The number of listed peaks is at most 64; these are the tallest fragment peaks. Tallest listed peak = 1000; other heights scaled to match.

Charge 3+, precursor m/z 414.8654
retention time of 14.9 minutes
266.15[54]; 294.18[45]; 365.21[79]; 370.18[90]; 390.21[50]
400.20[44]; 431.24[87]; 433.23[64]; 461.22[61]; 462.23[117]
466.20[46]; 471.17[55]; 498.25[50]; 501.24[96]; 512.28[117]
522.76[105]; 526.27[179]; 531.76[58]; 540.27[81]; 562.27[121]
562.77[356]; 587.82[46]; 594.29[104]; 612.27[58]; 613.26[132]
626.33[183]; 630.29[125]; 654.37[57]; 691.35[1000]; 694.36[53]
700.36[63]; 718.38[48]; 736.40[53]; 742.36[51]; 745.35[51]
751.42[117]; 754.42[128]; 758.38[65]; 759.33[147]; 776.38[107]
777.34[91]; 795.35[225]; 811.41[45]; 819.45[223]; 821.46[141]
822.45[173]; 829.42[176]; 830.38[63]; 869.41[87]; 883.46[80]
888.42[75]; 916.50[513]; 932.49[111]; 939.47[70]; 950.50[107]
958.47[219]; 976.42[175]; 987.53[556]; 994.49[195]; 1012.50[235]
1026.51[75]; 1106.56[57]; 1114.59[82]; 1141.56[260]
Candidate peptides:
#1 TEEEKNFKAF - almost certain
Modifications: none
Molecular formula: C56H83N13O19
Theoretical neutral mass: 1241.5928 Da
Matched intensity: 23%
Bond coverage: 7 of 9
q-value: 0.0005
Protein: Large ribosomal subunit protein eL13 (RPL13, P26373)
Location: 170-179
Species: Homo sapiens
Measured neutral mass: 1241.574 Da
Fragment annotation: y3 at 365.21 | KNF internal at 390.21 | y7-H2O²⁺ at 433.23 | b4-H2O at 471.17 | y8-NH3²⁺ at 498.25 | y4 at 512.28 | y9-H2O²⁺ at 562.27 | y9-NH3²⁺ at 562.77 | y5 at 626.33 | y6 at 754.42 | y7 at 883.46 | y8-H2O at 994.49 | y8 at 1012.50 | y9 at 1141.56

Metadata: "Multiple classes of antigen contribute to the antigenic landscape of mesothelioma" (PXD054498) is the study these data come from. Organism of origin: Homo sapiens. Pleural effusion cells lysed; HLA class I complexes immunoprecipitated with W6/32 on Protein A resin, eluted with 10% acetic acid, filtered through a 5 kDa cutoff; Evosep One Whisper 20 SPD, timsTOF Pro 2 DDA with iRT peptides. The sample: material: pleural effusion cells; clinical group: epithelioid malignant pleural mesothelioma; extract: HLA class I peptides (W6/32 immunoprecipitation). No digest: the peptides were measured without adding a protease. MS/MS acquired on Bruker Daltonics timsTOF series.